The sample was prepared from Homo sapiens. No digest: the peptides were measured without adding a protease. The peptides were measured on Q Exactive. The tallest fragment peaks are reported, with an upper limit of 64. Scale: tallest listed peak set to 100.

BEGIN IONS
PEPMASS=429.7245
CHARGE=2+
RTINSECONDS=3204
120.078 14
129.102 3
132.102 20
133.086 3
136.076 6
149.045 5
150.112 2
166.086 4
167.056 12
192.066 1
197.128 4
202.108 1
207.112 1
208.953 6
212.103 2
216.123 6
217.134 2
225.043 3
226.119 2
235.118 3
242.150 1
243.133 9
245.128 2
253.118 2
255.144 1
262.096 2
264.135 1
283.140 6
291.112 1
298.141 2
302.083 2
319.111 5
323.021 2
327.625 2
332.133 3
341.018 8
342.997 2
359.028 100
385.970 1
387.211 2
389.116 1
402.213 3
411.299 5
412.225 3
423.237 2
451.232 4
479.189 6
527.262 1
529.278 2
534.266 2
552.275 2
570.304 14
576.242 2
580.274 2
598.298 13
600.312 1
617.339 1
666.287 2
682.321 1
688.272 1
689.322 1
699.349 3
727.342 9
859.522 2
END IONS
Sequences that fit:
#1 FPAGGPAEL (confidence 80%)
#2 LEHFAEL (confidence 15%)
Neutral mass: 857.434 Da
Explained peaks, assuming the first: 132.102 [y1]; 217.134 [a2]; 243.133 [y2-H2O]; 245.128 [b2]; 527.262 [b6]; 570.304 [a7]; 598.298 [b7]; 699.349 [a8]; 727.342 [b8]